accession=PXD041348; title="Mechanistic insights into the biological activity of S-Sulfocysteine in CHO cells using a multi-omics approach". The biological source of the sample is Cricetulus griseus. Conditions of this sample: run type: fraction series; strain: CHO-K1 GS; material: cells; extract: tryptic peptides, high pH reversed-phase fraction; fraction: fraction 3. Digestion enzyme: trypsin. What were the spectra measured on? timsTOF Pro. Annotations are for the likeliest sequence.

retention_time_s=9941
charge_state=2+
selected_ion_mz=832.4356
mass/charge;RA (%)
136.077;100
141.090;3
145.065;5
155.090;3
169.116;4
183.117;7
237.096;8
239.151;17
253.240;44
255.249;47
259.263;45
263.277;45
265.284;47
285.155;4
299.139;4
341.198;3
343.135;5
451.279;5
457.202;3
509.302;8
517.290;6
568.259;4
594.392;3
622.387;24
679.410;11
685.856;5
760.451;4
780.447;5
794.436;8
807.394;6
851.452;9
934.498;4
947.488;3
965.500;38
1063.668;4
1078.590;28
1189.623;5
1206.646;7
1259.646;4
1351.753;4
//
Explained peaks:
509.302 b2+ +[+304.2071]-FG
622.387 b3+ +I
679.410 b4+ +G
794.436 b5+ +D
851.452 b6+ +G
965.500 b7+ +N
1078.590 b8+ +L
1206.646 b9+ +Q
947.488 b7-H2O+
1189.623 b9-NH3+
594.392 a3+
285.155 int(GNL)
136.077 imm Y
Call: [+304.2071]-FGIGDGNLQYYL
Match probability: 0.99
Modifications: a TMTpro tag on the N-terminus | Chemical formula: C72[13C]7H115N15[15N]2O22 | Theoretical neutral mass: 1662.8578 Da | Precursor error: -0.7 ppm | Matched intensity: 42% | Cleavages seen: 8 of 11 | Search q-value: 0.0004 | Measured neutral mass: 1662.857 Da | Residues whose order the peaks leave open: F1-G2, Y10-L12